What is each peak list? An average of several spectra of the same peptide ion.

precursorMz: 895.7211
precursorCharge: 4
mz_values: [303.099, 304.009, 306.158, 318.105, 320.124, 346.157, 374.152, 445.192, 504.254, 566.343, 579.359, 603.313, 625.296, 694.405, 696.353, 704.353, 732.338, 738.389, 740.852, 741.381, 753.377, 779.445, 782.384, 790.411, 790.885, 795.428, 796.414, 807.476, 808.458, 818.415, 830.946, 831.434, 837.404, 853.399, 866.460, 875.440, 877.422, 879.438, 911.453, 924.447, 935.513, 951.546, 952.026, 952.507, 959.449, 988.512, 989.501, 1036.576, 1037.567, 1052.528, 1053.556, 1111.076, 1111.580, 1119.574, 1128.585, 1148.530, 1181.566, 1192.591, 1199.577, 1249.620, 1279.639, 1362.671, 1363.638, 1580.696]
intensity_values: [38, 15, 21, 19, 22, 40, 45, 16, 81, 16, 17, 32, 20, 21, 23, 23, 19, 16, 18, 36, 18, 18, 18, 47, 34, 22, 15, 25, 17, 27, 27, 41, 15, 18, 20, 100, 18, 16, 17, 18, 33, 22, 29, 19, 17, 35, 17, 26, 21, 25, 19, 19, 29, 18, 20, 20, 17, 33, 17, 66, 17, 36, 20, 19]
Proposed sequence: NVRPVQIQGGDDSNVIGAIGGAVLGGFLGNTVGGGTGR
Reliability: probable
Other possibilities: none in contention
PTMs: none
Matched intensity: 44%
Backbone bonds with an ion: 17 of 37
Protein: Outer membrane lipoprotein SlyB (slyB, P0A905)
Position in protein: 47-84
Explained peaks: 504.254 = y6 | 603.313 = y7 | 704.353 = y8 | 818.415 = y9 | 875.440 = y10 | 988.512 = y11 | 1192.591 = y13 | 1249.620 = y14 | 625.296 = y14²⁺ | 1362.671 = y15 | 795.428 = y18²⁺ | 566.343 = b5 | 694.405 = b6 | 807.476 = b7 | 935.513 = b8 | 1279.639 = b12 | 740.852 = b14²⁺ | 790.411 = b15²⁺ | 1199.577 = y27-H2O²⁺ | 732.338 = b14-NH3²⁺ | 866.460 = b17-H2O²⁺ | 989.501 = y11+i

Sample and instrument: Organism(s): Escherichia coli. Fragmentation | HCD.